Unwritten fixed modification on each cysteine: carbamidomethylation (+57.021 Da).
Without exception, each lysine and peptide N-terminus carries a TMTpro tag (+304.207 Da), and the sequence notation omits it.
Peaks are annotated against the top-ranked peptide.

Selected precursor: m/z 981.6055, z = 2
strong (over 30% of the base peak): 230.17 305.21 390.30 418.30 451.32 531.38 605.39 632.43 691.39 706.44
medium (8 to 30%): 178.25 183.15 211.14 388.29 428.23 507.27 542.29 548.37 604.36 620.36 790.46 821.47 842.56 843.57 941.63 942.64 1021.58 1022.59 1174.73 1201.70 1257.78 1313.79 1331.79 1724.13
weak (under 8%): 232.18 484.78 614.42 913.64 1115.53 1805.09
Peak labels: 183.15 int PL-CO; 211.14 int PL; 305.21 cleaved tag; 390.30 a1; 418.30 b1; 451.32 y1; 531.38 b2; 605.39 y3; 614.42 b3-H2O; 632.43 b3; 706.44 y4; 821.47 y5; 842.56 b5; 913.64 a6; 941.63 b6; 942.64 b6 iso1; 1021.58 y7
Putative peptide: ILTPLVSLDTPGK (very high)
Elemental formula: C78[13C]14H158N16[15N]4O25; Calculated mass: 1961.2058 Da; Intensity explained: 64%; Species: Homo sapiens

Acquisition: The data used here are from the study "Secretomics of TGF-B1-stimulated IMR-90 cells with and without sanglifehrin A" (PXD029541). Sampled organism(s): Homo sapiens. Experimental condition: strain: IMR-90; material: lung fibroblast culture supernatant (secretome); method: TMT multiplexed, Orbitrap Fusion Lumos; extract: tryptic peptides. Digestion enzyme: trypsin.